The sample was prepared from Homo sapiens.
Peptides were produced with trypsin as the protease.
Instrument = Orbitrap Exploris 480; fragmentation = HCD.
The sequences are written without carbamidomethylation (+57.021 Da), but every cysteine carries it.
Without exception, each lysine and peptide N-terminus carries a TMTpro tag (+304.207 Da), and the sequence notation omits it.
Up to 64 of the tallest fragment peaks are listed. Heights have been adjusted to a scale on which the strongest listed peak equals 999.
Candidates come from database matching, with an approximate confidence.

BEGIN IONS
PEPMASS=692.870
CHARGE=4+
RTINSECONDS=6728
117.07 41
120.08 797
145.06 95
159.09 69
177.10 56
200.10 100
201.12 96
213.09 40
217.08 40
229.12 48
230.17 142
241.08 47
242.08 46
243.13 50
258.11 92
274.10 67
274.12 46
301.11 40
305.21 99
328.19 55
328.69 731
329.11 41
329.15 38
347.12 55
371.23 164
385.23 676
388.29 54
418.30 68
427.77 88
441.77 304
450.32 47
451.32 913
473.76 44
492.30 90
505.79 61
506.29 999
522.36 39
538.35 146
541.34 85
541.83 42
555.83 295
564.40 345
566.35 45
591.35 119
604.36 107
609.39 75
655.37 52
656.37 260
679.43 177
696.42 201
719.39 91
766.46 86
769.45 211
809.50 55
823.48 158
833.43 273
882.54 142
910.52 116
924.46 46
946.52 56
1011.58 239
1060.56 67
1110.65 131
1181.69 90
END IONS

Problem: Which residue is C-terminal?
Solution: The residue is lysine (K).

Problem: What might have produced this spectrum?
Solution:
- HVDLLEVAQETDGFSGSDLK [near certain]

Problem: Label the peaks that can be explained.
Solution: 451.32 is y1; 564.40 is y2; 679.43 is y3; 766.46 is y4; 823.48 is y5; 910.52 is y6; 541.34 is b2; 656.37 is b3; 328.69 is b3²⁺; 769.45 is b4; 385.23 is b4²⁺; 882.54 is b5; 441.77 is b5²⁺; 1011.58 is b6; 506.29 is b6²⁺; 1110.65 is b7; 555.83 is b7²⁺; 1181.69 is b8; 591.35 is b8²⁺; 655.37 is b9²⁺; 117.07 is int. SG-CO; 145.06 is int. SG; 200.10 is int. AQ; 201.12 is int. DL-CO; 217.08 is int. TD; 229.12 is int. DL; 243.13 is int. LE; 258.11 is int. QE; 274.10 is int. TDG; 328.19 is int. VDL; 329.15 is int. AQE; 347.12 is int. SGSD; 120.08 is Imm-F; 305.21 is whole tag

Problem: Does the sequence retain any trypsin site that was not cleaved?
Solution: Missed sites: 0.

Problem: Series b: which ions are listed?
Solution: b2, b3, b4, b5, b6, b7, b8 and b9.

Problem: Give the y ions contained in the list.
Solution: y1, y2, y3, y4, y5 and y6.